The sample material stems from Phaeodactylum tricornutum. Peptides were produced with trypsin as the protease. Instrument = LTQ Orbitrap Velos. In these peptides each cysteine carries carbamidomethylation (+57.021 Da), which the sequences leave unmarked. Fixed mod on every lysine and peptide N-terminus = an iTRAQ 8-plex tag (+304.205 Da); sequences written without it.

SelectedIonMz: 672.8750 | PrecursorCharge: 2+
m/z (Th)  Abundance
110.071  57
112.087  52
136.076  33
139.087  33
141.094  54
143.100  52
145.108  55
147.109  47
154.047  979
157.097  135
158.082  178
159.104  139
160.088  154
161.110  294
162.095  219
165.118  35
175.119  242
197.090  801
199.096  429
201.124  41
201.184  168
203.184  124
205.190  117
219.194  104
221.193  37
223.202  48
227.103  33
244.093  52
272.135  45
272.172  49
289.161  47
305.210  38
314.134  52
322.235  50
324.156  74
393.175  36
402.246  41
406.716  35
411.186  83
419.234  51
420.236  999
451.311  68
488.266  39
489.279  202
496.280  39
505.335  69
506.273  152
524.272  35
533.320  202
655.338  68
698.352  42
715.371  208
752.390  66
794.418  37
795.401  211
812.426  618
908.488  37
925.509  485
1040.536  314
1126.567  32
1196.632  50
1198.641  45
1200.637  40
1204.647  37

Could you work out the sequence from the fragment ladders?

From precursor m/z 672.8750 and charge 2+, the neutral mass comes to 1343.735 Da.

y ions: C-terminus first, starting mass water plus a proton (19.018):
y1 175.119: +156.101 = R
y(n) 289.161: +114.042 = a gap consistent with N, or G + G
y(n) 402.246: +113.085 = L/I
y(n) 489.279: +87.033 = S
y(n) 715.371: +226.092 = possibly E + P (order not shown)
y(n) 812.426: +97.055 = P
y(n) 925.509: +113.083 = L/I
End of the y ladder to MH+: 419.23 = D with the terminal +304.21

The b ladder begins at 1.007 (a proton) and is read from the N-terminus:
b1 420.236: +419.229 = D with the terminal +304.21
b2 533.320: +113.084 = L/I

Result: DLP<gap 226.092>SL<gap 114.042>R, incomplete where a mass is shown. Each L may be isoleucine.

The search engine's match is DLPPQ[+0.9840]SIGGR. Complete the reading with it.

PQ[+0.9840] weighs 226.095, for the gap of 226.092.
GG weighs 114.043, for the gap of 114.042.
The peptide's calculated mass is 1343.735 Da.

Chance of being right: 0.95
Annotated peaks: 420.236 b1 | 812.426 y8 | 925.509 y9 | 175.119 y1 | 795.401 y8-NH3 | 715.371 y7 | 533.320 b2 | 489.279 y5 | 411.186 int. PPQ[+0.9840]S | 324.156 int. PPQ[+0.9840] | 112.087 imm(R-NH3) | 314.134 int. PQ[+0.9840]S | 289.161 y3 | 272.135 y3-NH3 | 698.352 y7-NH3 | 402.246 y4 | 305.210 cleaved tag | 908.488 y9-NH3 | 794.418 y8-H2O | 524.272 int. PPQ[+0.9840]SI | 406.716 y8^2